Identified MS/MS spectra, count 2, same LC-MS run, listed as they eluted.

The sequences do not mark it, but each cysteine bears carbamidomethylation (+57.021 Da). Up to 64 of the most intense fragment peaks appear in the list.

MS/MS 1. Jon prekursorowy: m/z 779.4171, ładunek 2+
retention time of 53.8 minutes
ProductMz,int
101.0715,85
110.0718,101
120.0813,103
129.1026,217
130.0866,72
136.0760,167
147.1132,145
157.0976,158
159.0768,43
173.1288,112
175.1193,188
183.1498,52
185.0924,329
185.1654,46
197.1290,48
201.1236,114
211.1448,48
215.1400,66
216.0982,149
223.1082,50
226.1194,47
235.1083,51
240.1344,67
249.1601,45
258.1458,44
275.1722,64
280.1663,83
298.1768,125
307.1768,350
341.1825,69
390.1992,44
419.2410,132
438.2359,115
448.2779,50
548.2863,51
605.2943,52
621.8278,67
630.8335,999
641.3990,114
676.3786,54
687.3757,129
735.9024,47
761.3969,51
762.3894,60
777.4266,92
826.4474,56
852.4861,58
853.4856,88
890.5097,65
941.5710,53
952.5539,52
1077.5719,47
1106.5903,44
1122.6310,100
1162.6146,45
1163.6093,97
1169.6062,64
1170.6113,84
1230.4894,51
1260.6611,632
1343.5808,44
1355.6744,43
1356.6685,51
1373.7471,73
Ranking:
1. SPLPGSELTKEPFR (99%)
Fragment assignments: 175.1193 = y1 | 419.2410 = y3 | 548.2863 = y4 | 676.3786 = y5 | 777.4266 = y6 | 890.5097 = y7 | 1106.5903 = y9 | 1163.6093 = y10 | 1260.6611 = y11 | 630.8335 = y11^2 | 1373.7471 = y12 | 687.3757 = y12^2 | 735.9024 = y13^2 | 185.0924 = b2 | 298.1768 = b3 | 621.8278 = y11-H2O^2 | 280.1663 = b3-H2O | 157.0976 = a2 | 183.1498 = int(PL-CO) | 197.1290 = int(LT-H2O) | 211.1448 = int(PL) | 215.1400 = int(LT) | 240.1344 = int(KE-H2O) | 258.1458 = int(KE) | 120.0813 = imm F

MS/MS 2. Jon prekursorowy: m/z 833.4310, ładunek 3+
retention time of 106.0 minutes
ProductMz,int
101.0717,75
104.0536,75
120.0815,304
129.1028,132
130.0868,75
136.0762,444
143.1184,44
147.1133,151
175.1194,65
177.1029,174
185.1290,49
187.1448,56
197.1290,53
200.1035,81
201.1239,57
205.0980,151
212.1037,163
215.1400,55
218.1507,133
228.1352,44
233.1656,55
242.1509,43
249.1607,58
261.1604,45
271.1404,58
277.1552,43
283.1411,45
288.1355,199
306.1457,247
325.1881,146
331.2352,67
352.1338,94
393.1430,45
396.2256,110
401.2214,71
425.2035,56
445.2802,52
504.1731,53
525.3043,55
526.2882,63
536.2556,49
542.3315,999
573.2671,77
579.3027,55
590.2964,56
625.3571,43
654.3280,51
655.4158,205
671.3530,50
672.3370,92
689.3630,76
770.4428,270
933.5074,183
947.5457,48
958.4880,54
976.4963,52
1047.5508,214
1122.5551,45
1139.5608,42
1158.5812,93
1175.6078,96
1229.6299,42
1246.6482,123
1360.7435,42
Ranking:
1. GFTLGNVVGMYLAQNYDIPNLAK (99%)
Fragment assignments: 147.1133 = y1 | 218.1507 = y2 | 331.2352 = y3 | 445.2802 = y4 | 542.3315 = y5 | 655.4158 = y6 | 770.4428 = y7 | 933.5074 = y8 | 1047.5508 = y9 | 1175.6078 = y10 | 1246.6482 = y11 | 205.0980 = b2 | 306.1457 = b3 | 590.2964 = b6 | 689.3630 = b7 | 976.4963 = b10 | 1139.5608 = b11 | 129.1028 = y1-H2O | 130.0868 = y1-NH3 | 201.1239 = y2-NH3 | 525.3043 = y5-NH3 | 1158.5812 = y10-NH3 | 579.3027 = y10-H2O^2 | 1229.6299 = y11-NH3 | 288.1355 = b3-H2O | 401.2214 = b4-H2O | 573.2671 = b6-NH3 | 671.3530 = b7-H2O | 672.3370 = b7-NH3 | 958.4880 = b10-H2O | 177.1029 = a2 | 185.1290 = int(LA) | 187.1448 = int(TL-CO) | 197.1290 = int(TL-H2O) | 200.1035 = int(AQ) | 212.1037 = int(PN) | 215.1400 = int(TL) | 228.1352 = int(NL) | 249.1607 = int(YL-CO) | 271.1404 = int(GNV) | 277.1552 = int(YL) | 325.1881 = int(IPN) | 352.1338 = int(GMY) | 393.1430 = int(NYD) | 396.2256 = int(PNLA) | 101.0717 = imm Q | 104.0536 = imm M | 120.0815 = imm F | 136.0762 = imm Y

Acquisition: Taxonomy: Homo sapiens. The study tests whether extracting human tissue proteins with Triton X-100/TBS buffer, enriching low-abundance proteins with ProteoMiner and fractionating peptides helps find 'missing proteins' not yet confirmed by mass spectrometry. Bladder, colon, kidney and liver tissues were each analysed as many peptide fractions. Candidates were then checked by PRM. Sample conditions: material: bladder tissue; method: LC-MS/MS, Q Exactive HF. Fragmented by HCD.